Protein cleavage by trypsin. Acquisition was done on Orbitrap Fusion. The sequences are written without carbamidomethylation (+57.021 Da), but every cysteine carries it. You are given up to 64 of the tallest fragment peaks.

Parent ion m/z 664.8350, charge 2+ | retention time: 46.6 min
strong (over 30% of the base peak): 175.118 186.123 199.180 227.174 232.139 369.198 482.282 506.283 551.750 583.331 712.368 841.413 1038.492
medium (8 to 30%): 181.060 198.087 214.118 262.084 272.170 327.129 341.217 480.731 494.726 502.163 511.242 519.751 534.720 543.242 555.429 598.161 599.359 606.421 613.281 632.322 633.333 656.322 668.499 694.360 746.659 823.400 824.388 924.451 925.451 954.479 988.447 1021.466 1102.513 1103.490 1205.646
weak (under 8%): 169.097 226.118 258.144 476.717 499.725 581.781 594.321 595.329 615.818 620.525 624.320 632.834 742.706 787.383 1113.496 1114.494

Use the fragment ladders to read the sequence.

The precursor sits at m/z 664.8350 with charge 2+, so the neutral mass is 1327.655 Da.

y series, reading in from the C-terminus, initial value water plus a proton (19.018):
y1 175.118: +156.100 = R
y2 232.139: +57.021 = G
y3 369.198: +137.059 = H
y4 482.282: +113.084 = L/I
y5 583.331: +101.049 = T
y6 712.368: +129.037 = E
y7 841.413: +129.045 = E
y8 988.447: +147.034 = M(+15.99)
Whole peptide (MH+) minus the last y ion: 340.22 = residues left unassigned

In the b series, reading runs from the N-terminus and begins at a proton (1.007):
b2 227.174: +226.167 = a mass that would fit L/I + L/I
b3 341.217: +114.043 = N

What the steps support is (226.167 Da)NM[+15.9949]EETLHGR; they leave the rest open. I and L are not distinguished.

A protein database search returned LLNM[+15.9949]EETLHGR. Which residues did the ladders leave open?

Gap 226.167 -> LL (226.168)
Whole peptide: calculated 1327.655 Da, measured 1327.655.

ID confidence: 99%
Matched peaks:
175.118: y1
199.180: a2
227.174: b2
232.139: y2
262.084: int NM[+15.9949]
341.217: b3
369.198: y3
482.282: y4
494.726: y8++
519.751: y9-CH4SO++
551.750: y9++
583.331: y5
632.834: precursor-CH4SO++
656.322: precursor-NH3++
694.360: y6-H2O
712.368: y6
823.400: y7-H2O
824.388: y7-NH3
841.413: y7
924.451: y8-CH4SO
925.451: y8-CH4SO M+1
988.447: y8
1038.492: y9-CH4SO